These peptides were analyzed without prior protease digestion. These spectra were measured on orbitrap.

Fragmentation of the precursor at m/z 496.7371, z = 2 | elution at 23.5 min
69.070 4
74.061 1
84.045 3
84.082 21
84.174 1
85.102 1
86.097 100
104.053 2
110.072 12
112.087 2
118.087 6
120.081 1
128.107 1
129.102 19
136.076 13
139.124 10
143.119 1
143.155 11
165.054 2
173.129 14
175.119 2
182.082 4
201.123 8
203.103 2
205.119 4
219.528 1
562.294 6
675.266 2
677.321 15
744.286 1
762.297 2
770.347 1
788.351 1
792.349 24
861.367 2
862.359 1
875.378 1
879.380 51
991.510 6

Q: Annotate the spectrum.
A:
mz,ion
86.097,immonium L/I
879.380,y8
792.349,y7
677.321,y6
173.129,a2
201.123,b2
118.087,y1
562.294,y5
205.119,y2
112.087,immonium R-NH3
861.367,y8-H2O
862.359,y8-NH3
788.351,b7
875.378,b8
770.347,b7-H2O

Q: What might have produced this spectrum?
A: ISDDRNSSV (99%)